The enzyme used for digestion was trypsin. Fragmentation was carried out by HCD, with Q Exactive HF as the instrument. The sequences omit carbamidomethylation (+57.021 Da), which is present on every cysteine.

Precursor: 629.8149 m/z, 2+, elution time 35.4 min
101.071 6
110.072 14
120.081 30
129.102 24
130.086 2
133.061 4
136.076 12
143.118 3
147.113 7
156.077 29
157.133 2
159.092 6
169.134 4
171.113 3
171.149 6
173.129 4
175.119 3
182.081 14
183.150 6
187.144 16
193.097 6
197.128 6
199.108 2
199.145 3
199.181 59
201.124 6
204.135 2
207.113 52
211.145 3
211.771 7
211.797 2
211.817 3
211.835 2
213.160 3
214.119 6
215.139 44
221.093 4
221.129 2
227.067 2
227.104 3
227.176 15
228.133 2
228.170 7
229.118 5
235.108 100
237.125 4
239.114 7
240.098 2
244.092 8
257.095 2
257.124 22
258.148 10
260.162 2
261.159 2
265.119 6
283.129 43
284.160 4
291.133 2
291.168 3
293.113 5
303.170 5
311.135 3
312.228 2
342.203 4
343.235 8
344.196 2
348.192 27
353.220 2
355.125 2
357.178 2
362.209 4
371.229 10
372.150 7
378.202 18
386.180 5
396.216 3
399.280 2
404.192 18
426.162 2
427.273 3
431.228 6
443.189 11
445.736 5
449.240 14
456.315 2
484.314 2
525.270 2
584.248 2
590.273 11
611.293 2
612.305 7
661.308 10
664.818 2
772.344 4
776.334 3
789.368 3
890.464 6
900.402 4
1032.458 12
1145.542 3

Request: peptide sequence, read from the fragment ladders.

Precursor (2+) at m/z 629.8149: neutral mass 1257.615 Da.

y ions, from the C-terminus, starting at water plus a proton (19.018):
y1 156.077: +137.059 = H
y2 257.124: +101.047 = T
y3 404.192: +147.068 = F
y4 590.273: +186.081 = W
y5 661.308: +71.035 = A
y6 789.368: +128.060 = Q
y8 1032.458: +243.090 = a gap that fits D + Q, or E + N, or G + W (order open)
y9 1145.542: +113.084 = L/I
Taking the last y ion from MH+ leaves 113.08 = L/I

In the b series, reading runs from the N-terminus and begins at a proton (1.007):
b2 227.176: +226.169 = tentatively L/I + L/I
b3 342.203: +115.027 = D

Joining the ladders at b 342.203 and y 789.368: 128.06 = Q

IIDQQAWFTH is the matched peptide, and its calculated mass is 1257.614 Da. Note that the steps do not separate L from I.

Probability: 99%
Fragment ions: 199.181 -> a2; 120.081 -> F immonium; 156.077 -> y1; 257.124 -> y2; 404.192 -> y3; 227.176 -> b2; 110.072 -> H immonium; 1032.458 -> y8; 590.273 -> y4; 443.189 -> internal DQQA; 661.308 -> y5; 239.114 -> y2-H2O; 372.150 -> internal DQQ; 159.092 -> W immonium; 101.071 -> Q immonium; 386.180 -> y3-H2O; 900.402 -> y7-NH3; 772.344 -> y6-NH3; 342.203 -> b3; 789.368 -> y6; 1145.542 -> y9; 357.178 -> internal IDQ